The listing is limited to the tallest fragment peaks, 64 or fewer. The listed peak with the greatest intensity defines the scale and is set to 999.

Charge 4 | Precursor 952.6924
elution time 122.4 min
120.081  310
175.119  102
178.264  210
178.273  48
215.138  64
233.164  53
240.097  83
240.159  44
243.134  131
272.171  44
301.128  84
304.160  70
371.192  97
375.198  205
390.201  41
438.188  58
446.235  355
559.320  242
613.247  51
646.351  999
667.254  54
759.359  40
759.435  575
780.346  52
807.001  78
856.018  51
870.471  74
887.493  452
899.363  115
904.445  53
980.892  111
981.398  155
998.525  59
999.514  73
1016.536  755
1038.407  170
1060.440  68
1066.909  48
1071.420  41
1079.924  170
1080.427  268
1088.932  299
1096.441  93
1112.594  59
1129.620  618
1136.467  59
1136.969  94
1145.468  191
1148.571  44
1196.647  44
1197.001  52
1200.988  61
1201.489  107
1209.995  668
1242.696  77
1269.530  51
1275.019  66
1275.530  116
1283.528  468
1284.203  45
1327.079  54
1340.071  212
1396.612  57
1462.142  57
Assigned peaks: 120.081 immonium F | 175.119 y1 | 215.138 internal TL | 243.134 internal LE | 301.128 b2 | 304.160 y2 | 371.192 internal IEQ | 375.198 y3 | 390.201 internal LEF | 438.188 b3 | 446.235 y4 | 559.320 y5 | 646.351 y6 | 667.254 b5 | 759.435 y7 | 780.346 b6 | 807.001 b20^3 | 856.018 b21^3 | 870.471 y8-17 | 887.493 y8 | 899.363 b15^2 | 980.892 b16^2 | 981.398 b16^2 13C | 998.525 y9-18 | 999.514 y9-17 | 1016.536 y9 | 1038.407 b17^2 | 1079.924 b18-18^2 | 1080.427 b18-17^2 | 1088.932 b18^2 | 1096.441 b9 | 1112.594 y10-17 | 1129.620 y10 | 1136.467 b19-18^2 | 1136.969 b19-17^2 | 1145.468 b19^2 | 1200.988 b20-18^2 | 1201.489 b20-17^2 | 1209.995 b20^2 | 1242.696 y11 | 1275.019 b21-17^2 | 1275.530 b21-17^2 13C | 1283.528 b21^2 | 1340.071 b22^2 | 1396.612 b23^2
First choice: YHHNDISNDSQSHFDYN(+0.98)TLEFIIEQLSIAAER
Match confidence: 0.85
Also possible: YHHNDISNDSQ(+0.98)SHFDYNTLEFIIEQLSIAAER (confidence 0.05)
Modified residues: deamidation on N17
Mass error: -1.1 ppm
Matched intensity: 89%
Bond coverage: 22 of 31
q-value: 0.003
Organism: Saccharomyces cerevisiae
Order not shown by the fragments: Y1-H2, N4-D5, S7-D9, S10-D15

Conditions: Species: Saccharomyces cerevisiae. Conditions of this sample: material: recombinant Sgo1 (350-590) with Ycg1 (6-932, delta 499-555)-Brn1 (384-529); treatment: BS3 crosslinking; extract: gel band, trypsin digest. For digestion, trypsin was used. The instrument used was Orbitrap Fusion Lumos.